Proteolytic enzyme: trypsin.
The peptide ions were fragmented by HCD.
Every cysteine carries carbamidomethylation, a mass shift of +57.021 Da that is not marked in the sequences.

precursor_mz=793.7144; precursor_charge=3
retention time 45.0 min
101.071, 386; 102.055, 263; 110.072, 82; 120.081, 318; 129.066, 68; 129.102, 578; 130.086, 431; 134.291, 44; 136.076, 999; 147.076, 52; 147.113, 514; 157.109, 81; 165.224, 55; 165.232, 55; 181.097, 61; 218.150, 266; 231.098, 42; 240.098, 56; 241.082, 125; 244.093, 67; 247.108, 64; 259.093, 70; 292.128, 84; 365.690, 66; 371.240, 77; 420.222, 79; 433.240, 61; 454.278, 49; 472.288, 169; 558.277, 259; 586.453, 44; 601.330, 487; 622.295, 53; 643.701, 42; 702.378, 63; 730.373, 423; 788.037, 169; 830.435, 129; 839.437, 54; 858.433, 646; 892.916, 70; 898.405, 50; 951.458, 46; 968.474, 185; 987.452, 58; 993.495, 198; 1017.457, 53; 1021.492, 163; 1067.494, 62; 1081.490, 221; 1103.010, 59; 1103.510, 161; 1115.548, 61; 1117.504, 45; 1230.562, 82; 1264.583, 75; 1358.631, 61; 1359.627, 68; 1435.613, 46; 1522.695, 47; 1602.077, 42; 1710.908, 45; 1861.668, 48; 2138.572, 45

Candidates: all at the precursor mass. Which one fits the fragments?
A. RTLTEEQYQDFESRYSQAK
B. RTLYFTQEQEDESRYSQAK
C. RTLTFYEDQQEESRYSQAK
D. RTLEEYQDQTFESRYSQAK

It is A, RTLTEEQYQDFESRYSQAK.

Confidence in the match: almost certain
Annotation:
136.076: imm Y
858.433: b7
129.102: y1-18
147.113: y1
601.330: b5
130.086: y1-17
730.373: b6
101.071: imm Q
120.081: imm F
218.150: y2
102.055: imm E
558.277: y9^2
1081.490: b17^2
993.495: a8
968.474: y8
788.037: p-17^3
472.288: b4
1021.492: b8
830.435: a7
241.082: int EE-18
292.128: int QY
420.222: y7^2
371.240: b3
1264.583: b10
259.093: int EE
1359.627: y11 isotope
244.093: int QD
365.690: b6^2
702.378: a6
433.240: y4
1358.631: y11
1115.548: y9
1103.010: y18-18^2
839.437: y7
1017.457: b16^2
454.278: b4-18
951.458: y8-17
231.098: int TE